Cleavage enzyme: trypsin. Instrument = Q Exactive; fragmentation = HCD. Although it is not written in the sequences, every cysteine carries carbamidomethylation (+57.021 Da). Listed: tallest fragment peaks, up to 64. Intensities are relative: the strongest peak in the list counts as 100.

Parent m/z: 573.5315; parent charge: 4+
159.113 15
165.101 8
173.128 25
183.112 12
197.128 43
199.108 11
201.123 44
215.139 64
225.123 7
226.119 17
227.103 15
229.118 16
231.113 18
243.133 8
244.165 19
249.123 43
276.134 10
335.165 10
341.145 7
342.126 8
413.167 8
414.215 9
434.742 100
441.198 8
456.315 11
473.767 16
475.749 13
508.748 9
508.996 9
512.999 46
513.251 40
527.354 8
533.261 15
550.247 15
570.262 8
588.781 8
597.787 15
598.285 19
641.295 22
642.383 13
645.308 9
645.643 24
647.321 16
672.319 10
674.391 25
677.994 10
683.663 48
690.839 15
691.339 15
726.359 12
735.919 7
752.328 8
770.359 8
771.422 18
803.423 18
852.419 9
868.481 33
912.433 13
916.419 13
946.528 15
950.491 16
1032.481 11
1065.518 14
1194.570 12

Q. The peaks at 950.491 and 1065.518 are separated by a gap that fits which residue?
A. The difference is 115.027, which corresponds to aspartate (D), residue mass 115.027.

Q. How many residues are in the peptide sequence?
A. It contains 19 residues.

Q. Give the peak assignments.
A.
215.139	a2
683.663	y17^3
512.999	y17^4
513.251	y17^4 isotope
674.391	y5
598.285	PQDKE internal
803.423	y6
647.321	y10^2
950.491	y7
691.339	y11^2 isotope
597.787	y9^2
690.839	y11^2
533.261	y8^2
1065.518	y8
475.749	y7^2
912.433	y15^2
726.359	y12^2
1194.570	y9
243.133	b2
588.781	y9-H2O^2
341.145	PQD internal
225.123	b2-H2O

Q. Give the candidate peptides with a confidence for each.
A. ELPQDKEASVEDFEEERIK
ID confidence: secure
Not ruled out: n/a